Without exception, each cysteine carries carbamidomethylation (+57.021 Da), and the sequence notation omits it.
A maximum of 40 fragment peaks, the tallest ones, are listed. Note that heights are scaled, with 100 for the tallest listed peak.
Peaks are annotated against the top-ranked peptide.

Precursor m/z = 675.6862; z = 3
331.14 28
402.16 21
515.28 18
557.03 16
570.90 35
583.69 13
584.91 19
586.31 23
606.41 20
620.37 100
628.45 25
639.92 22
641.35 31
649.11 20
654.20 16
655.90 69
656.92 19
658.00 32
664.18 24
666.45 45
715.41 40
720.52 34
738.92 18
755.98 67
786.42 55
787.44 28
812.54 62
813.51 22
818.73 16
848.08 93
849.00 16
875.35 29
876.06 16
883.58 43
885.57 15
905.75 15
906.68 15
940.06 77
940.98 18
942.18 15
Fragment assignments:
331.14	y3
402.16	y4
515.28	y5
586.31	y6
715.41	y7
786.42	y8
885.57	y9
570.90	b11++
620.37	b12++
655.90	b13++
720.52	b14++
755.98	b15++
812.54	b16++
848.08	b17++
883.58	b18++
940.06	b19++
787.44	y8 M+1
Putative IDs:
* AAPAHPTYAEMVAEAIAALK [confident]
PTMs: none | Formula: C91H145N23O27S | Intensity explained: 63% | Bond coverage: 9 of 19 | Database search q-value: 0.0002

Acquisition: The enzyme used for digestion was trypsin. Frag. method: CID. Fragment tolerance: 0.5 m/z.